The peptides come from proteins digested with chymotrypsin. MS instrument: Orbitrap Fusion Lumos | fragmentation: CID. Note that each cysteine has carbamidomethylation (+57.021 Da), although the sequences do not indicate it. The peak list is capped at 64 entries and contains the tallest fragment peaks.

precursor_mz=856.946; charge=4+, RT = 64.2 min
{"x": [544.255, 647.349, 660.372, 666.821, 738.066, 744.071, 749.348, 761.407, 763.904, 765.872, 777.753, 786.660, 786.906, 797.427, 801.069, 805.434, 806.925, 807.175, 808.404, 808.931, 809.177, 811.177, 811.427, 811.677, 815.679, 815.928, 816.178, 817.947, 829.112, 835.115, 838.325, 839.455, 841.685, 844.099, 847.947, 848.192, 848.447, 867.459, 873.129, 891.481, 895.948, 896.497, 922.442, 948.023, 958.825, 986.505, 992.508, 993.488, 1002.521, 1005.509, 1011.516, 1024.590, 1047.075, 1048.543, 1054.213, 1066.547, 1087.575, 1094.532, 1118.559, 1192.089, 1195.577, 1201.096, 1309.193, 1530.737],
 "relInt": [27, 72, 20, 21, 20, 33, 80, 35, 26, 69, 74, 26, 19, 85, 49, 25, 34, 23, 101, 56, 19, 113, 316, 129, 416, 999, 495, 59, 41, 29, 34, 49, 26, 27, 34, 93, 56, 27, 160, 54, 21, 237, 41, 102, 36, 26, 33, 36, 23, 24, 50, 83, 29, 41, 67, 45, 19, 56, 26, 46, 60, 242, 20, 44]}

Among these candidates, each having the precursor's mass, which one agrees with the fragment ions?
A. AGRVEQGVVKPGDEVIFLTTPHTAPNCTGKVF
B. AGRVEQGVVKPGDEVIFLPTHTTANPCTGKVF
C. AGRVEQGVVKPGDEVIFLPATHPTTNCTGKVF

Candidate B.

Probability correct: 0.99
Matched peaks: 544.255 is PCTGK internal | 647.349 is b13++ | 666.821 is y12++ | 744.071 is b21+++ | 761.407 is b15++ | 765.872 is y14++ | 777.753 is b22+++ | 797.427 is b8 | 801.069 is y22+++ | 808.404 is y7 | 817.947 is b16++ | 835.115 is b24+++ | 873.129 is b25+++ | 891.481 is b17++ | 895.948 is y16++ | 896.497 is b9 | 922.442 is y8 | 948.023 is b18++ | 958.825 is b27+++ | 992.508 is b28+++ | 993.488 is y9 | 1011.516 is b29+++ | 1024.590 is b10 | 1047.075 is b20++ | 1054.213 is b30+++ | 1066.547 is y19++ | 1094.532 is y10 | 1192.089 is y22-H2O++ | 1195.577 is y11 | 1201.096 is y22++ | 1309.193 is b25++ | 1530.737 is y14